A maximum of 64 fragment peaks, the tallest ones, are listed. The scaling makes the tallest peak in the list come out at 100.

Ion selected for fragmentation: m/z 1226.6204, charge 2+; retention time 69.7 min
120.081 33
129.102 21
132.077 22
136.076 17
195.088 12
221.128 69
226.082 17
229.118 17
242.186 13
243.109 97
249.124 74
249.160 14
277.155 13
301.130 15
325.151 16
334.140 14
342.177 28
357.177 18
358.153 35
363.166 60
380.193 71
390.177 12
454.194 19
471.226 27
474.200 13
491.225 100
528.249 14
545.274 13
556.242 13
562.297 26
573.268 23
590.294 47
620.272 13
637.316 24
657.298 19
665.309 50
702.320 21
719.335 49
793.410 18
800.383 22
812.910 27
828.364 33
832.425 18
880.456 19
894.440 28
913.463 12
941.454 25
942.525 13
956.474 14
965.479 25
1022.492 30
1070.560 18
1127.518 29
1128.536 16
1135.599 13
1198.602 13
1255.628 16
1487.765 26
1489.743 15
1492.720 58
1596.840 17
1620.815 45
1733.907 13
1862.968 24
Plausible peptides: {"TFNQVEIKPEMIGHYLGEFSI": "99%"}
Monoisotopic mass: 2451.2144 Da
Precursor error: +4.8 ppm
Order not fixed by the main ion series: T1-F2, P9-M11, L16-I21
Peaks accounted for:
mz,ion
491.23,b4
243.11,NQ internal
249.12,b2
221.13,a2
363.17,b3
1492.72,y13
665.31,PEMIGH internal
719.34,b6
590.29,b5
1620.82,y14
358.15,GHY internal
120.08,imm(F)
1022.49,y9
894.44,b15^2+
342.18,NQV internal
471.23,PEMI internal
812.91,b14^2+
562.30,a5
1487.77,b13
965.48,y8
1862.97,y16
573.27,b5-NH3
702.32,b6-NH3
832.43,b7
357.18,QVE internal
136.08,imm(Y)
229.12,VE internal
301.13,HY internal
528.25,PEMIG internal
249.16,YL-CO internal
334.14,GEF internal
242.19,IK internal
1733.91,y15
277.16,YL internal
1135.60,y10
474.20,b4-NH3
390.18,FNQ internal
195.09,GH internal

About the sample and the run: This one is from Homo sapiens. Sample conditions: clinical group: histologically normal; time: adult; material: monocytes; extract: basic reversed-phase peptide fractionation; method: basic reversed-phase fractionation, LTQ Orbitrap Elite; fraction: 02. Fragmentation was carried out by HCD.